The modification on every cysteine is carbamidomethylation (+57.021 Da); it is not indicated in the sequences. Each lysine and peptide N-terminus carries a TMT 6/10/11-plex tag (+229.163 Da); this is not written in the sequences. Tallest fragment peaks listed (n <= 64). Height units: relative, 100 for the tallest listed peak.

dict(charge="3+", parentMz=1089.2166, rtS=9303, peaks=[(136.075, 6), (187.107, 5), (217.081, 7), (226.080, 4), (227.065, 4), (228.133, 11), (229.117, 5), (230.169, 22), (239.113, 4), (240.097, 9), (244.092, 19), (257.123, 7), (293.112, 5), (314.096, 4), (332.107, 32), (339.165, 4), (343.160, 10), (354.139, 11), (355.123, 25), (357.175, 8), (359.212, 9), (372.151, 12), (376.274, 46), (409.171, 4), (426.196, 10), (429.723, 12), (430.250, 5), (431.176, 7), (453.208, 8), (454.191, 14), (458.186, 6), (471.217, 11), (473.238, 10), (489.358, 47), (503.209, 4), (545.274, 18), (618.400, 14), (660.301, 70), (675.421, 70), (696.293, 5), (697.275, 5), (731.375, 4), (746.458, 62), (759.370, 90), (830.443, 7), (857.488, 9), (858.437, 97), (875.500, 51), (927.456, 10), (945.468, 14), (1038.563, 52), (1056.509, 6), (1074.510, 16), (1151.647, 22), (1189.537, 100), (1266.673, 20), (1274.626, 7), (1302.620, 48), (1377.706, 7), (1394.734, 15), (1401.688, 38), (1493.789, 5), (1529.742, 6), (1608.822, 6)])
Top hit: EADDVVSEDLVQQDVQDLYEAGELK
Estimated confidence: 99%
Calculated monoisotopic mass: 3264.6291 Da; Error: -0.3 ppm; Share of listed intensity explained: 90%; Cleavages seen: 24 of 24; Protein: Annexin (ANXA6, A0ABI7Y8N5); Residues: 234-258; Precursor neutral mass: 3264.628 Da; Residues the ladder does not order: none
Labelled peaks: 1189.537 [b9], 858.437 [b6], 759.370 [b5], 675.421 [y4], 660.301 [b4], 746.458 [y5], 1038.563 [y7], 875.500 [y6], 1302.620 [b10], 489.358 [y2], 376.274 [y1], 1401.688 [b11], 332.107 [int(SED)], 1151.647 [y8], 230.169 [tag ion], 1266.673 [y9], 244.092 [int(QD)], 545.274 [b3], 1074.510 [b8], 1394.734 [y10], 945.468 [b7], 618.400 [y3], 372.151 [int(QQD)], 228.133 [int(VQ)], 471.217 [int(VQQD)], 927.456 [b7-H2O], 343.160 [int(QDV)], 359.212 [b1], 857.488 [y6-H2O], 357.175 [int(QDL)], 431.176 [int(VSED)], 217.081 [int(SE)], 1274.626 [a10], 1377.706 [y10-NH3], 257.123 [int(QQ)], 830.443 [a6], 136.075 [immonium Y], 458.186 [int(DVQD)], 1608.822 [y12], 1529.742 [b12], 1056.509 [b8-H2O], 1493.789 [y11], 430.250 [b2], 293.112 [int(YE)], 187.107 [int(VS)], 229.117 [int(DL)], 314.096 [int(SED-H2O)], 731.375 [a5]

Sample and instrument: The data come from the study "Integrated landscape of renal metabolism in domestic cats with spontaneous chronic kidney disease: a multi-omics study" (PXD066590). The sample was obtained from Felis catus. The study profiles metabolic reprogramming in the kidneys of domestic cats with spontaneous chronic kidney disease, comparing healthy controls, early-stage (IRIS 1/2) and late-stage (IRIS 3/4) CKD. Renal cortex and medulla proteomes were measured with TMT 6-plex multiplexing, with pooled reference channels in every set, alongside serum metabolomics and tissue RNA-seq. Sample conditions: material: kidney cortex. The sample was digested using trypsin. Data acquired on Orbitrap Fusion Lumos.